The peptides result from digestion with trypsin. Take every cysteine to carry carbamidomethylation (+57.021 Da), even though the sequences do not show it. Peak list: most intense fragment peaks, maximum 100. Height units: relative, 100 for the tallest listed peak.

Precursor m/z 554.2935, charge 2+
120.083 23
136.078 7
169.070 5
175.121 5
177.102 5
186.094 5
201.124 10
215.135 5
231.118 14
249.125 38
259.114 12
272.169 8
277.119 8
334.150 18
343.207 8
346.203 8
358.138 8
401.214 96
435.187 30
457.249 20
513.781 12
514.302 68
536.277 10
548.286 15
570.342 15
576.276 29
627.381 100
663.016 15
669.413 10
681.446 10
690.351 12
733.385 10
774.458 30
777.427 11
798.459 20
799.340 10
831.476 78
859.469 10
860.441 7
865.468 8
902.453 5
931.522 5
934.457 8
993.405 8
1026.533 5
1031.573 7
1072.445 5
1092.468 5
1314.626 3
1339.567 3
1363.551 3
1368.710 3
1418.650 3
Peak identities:
- 175.121: y1
- 401.214: y3
- 514.302: y4
- 627.381: y5
- 774.458: y6
- 831.476: y7
- 277.119: b2
- 334.150: b3
- 259.114: b2-H2O
- 576.276: b5-H2O
- 249.125: a2
- 120.083: immonium F
Proposed peptide: EFGFIIPER, probability 0.99
Mods: none | Elemental formula: C53H78N12O14 | Theoretical neutral mass: 1106.5760 Da | Mass error: -3.2 ppm | Explained intensity: 58% | Backbone bonds with an ion: 6 of 8 | Observed mass: 1106.572 Da | Order not fixed by the main ion series: E1-F2, P7-E8